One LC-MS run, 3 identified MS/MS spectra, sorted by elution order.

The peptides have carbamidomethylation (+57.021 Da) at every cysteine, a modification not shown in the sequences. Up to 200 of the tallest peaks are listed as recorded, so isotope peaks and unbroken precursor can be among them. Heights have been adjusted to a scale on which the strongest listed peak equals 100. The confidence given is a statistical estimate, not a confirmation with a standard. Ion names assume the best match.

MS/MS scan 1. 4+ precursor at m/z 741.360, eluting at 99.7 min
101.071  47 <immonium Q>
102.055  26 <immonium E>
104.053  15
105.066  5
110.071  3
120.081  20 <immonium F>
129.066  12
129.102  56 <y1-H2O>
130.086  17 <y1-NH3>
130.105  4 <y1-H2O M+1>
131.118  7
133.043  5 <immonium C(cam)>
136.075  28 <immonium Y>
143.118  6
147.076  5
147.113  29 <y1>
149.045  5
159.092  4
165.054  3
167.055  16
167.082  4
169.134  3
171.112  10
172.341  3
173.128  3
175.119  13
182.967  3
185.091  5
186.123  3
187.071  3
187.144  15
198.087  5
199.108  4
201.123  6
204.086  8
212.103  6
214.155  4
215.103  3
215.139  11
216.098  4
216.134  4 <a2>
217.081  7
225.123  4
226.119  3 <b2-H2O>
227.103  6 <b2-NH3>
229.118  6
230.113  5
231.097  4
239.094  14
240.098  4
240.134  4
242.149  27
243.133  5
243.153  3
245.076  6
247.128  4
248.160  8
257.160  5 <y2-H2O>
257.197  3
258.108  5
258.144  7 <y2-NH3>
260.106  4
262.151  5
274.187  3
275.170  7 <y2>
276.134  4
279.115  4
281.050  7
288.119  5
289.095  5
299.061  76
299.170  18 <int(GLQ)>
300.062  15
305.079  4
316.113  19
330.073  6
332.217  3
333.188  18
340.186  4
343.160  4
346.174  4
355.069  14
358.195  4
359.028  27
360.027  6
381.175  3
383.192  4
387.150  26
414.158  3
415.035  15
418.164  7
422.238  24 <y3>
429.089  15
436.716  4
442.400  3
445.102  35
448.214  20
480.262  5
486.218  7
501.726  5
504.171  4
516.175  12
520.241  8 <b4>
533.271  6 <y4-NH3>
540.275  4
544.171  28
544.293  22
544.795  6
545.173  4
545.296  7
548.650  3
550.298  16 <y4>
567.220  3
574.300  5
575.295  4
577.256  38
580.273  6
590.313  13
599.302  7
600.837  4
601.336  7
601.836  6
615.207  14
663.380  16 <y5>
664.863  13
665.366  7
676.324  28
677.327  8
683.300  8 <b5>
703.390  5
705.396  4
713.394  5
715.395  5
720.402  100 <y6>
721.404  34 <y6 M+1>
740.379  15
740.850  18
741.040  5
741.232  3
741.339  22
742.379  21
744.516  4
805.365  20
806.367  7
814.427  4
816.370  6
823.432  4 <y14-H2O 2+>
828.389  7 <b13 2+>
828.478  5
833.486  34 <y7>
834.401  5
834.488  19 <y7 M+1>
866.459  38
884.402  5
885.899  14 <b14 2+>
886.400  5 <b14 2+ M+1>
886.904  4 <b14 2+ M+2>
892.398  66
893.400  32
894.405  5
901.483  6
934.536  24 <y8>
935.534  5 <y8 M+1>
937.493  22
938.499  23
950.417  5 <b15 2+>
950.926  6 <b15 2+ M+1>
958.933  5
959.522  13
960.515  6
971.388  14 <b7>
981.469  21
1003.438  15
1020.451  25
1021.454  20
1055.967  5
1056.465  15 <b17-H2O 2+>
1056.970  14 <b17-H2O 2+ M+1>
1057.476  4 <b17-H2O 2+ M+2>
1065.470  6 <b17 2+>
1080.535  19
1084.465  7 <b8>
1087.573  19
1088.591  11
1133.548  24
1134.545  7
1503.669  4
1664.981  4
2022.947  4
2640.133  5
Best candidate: KDFEYCQLQSKVEDEQ[Deamidated]TLGLQFQK - fairly confident, 90%; else KDFEYCQLQSKVEDEQTLGLQFQK with an M+1 precursor - doubtful, 10%
The extra dalton could be deamidation or an isotope peak.
Calculated monoisotopic mass: 2961.4066 Da

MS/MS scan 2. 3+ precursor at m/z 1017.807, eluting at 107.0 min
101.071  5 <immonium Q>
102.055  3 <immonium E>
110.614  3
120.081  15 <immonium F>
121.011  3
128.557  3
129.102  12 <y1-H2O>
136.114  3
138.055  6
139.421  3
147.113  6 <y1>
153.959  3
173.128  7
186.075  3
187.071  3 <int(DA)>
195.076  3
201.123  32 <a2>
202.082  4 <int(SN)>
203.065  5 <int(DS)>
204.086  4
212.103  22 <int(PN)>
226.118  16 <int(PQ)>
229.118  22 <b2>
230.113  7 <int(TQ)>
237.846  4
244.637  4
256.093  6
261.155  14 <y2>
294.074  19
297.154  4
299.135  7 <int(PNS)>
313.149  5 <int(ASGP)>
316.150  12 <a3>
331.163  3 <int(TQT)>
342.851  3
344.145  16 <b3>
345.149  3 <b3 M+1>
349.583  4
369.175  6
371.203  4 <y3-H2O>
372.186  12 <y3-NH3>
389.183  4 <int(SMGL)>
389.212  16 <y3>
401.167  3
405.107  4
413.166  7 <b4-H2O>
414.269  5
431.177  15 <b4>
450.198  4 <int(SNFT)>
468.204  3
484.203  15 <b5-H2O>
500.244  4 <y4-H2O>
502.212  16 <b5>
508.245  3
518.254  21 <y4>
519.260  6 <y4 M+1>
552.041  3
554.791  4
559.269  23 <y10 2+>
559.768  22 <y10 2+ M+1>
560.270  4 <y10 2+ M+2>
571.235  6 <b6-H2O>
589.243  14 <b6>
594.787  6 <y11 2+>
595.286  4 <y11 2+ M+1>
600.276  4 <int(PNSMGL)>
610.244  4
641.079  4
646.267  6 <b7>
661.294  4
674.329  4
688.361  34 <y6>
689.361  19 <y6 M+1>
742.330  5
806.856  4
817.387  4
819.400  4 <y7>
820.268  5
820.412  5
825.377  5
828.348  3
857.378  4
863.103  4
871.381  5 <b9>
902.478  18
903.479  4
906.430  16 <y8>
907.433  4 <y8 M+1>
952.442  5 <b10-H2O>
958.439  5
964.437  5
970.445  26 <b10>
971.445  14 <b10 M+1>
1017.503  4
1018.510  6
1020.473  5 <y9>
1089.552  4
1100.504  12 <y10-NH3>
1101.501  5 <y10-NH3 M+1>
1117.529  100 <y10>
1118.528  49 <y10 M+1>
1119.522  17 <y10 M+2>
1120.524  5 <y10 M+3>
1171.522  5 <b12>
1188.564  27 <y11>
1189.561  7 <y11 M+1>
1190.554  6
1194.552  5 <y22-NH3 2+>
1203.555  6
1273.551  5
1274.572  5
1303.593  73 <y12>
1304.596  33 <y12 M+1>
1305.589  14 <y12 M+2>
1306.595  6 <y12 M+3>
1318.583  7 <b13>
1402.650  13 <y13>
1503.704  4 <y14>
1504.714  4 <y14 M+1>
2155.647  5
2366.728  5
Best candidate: DLDSASGPQVSNFTQTVDAPNSMGLEQNK with an M+1 precursor - fairly confident, 90%
Calculated monoisotopic mass: 3049.3935 Da

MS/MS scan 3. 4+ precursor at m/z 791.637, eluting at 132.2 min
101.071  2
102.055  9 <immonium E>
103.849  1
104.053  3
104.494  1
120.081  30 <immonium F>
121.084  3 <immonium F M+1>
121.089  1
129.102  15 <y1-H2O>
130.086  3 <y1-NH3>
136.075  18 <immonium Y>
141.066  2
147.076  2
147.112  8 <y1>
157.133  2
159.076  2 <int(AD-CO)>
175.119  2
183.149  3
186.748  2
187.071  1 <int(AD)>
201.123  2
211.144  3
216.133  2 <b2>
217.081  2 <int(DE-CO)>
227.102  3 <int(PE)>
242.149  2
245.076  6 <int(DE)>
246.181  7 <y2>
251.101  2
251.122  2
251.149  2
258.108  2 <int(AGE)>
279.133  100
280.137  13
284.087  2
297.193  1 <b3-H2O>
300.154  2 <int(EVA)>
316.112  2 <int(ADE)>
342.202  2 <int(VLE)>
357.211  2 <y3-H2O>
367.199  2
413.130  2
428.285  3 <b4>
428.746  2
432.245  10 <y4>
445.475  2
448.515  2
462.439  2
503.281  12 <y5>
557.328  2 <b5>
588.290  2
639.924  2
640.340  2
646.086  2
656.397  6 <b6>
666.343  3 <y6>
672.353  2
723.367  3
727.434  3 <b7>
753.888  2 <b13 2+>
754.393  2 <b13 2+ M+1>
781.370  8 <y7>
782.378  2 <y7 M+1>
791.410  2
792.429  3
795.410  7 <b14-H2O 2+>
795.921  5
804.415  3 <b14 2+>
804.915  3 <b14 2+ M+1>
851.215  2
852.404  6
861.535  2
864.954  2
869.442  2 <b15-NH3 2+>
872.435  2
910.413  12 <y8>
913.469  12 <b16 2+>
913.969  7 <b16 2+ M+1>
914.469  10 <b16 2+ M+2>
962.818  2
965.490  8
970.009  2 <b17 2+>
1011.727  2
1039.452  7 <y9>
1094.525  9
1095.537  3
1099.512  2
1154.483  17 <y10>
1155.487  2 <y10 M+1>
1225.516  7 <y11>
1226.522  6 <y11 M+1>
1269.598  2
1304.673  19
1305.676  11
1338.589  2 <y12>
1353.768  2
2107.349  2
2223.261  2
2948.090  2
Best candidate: SKVLEVAKDFPEYTFAIADEEDYAGEVK - confident, 99%
Calculated monoisotopic mass: 3162.5285 Da

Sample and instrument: The biological material was derived from Homo sapiens. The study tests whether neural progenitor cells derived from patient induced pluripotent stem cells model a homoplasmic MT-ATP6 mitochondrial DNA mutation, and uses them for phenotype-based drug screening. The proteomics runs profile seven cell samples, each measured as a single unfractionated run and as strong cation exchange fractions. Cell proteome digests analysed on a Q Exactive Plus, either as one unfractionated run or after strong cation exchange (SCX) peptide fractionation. Conditions of this sample: method: strong cation exchange fractionation; extract: strong cation exchange peptide fraction; fraction: SCX fraction 2. The proteins underwent trypsin digestion. These are HCD spectra.